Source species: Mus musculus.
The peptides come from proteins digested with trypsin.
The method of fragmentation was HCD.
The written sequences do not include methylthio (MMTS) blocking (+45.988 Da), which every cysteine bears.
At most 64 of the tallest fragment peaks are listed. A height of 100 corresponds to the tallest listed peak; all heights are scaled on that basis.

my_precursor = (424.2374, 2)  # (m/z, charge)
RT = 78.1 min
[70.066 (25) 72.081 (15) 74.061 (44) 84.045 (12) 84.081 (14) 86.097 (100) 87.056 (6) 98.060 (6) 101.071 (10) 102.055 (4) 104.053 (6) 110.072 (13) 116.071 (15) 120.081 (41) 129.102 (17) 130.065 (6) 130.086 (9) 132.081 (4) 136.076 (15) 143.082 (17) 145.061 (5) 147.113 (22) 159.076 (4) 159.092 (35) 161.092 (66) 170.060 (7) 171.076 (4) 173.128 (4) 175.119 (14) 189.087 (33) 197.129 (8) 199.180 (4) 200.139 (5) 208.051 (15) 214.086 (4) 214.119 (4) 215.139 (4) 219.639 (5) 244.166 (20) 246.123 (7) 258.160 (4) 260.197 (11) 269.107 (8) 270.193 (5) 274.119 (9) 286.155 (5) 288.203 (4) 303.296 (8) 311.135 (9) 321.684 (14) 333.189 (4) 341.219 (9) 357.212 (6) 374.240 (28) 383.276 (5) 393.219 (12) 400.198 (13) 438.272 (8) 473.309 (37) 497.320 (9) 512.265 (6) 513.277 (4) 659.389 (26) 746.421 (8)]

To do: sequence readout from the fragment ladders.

Precursor m/z 424.2374 at 2+ works out to 846.460 Da neutral mass.

y series from the C-terminal end, starting value H2O + H+ (19.018):
y1 147.113: +128.095 = K
y2 260.197: +113.084 = L/I
y3 374.240: +114.043 = N
y4 473.309: +99.069 = V
y5 659.389: +186.080 = W
y6 746.421: +87.032 = S
How far from the last y ion to MH+? 101.05 = T

Matched peptide: TSWVNLK. Calculated mass: 846.460 Da. Telling L from I takes more than these masses.

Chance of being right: 99%
Explained peaks:
ion	m/z
y(1) +K	147.11
y(2) +L	260.20
y(3) +N	374.24
y(4) +V	473.31
y(5) +W	659.39
y(6) +S	746.42
b(2) +TS	189.09
y(1)-H2O	129.10
y(1)-NH3	130.09
y(3)-NH3	357.21
y(5)-NH3^2	321.68
b(2)-H2O	171.08
a(1)	74.06
a(2)	161.09
internal VN	214.12
internal SW-CO	246.12
internal WV-CO	258.16
internal SW	274.12
internal WV	286.16
internal WVN	400.20
imm. V	72.08
imm. K-NH3	84.08
imm. L/I	86.10
imm. N	87.06
imm. W	159.09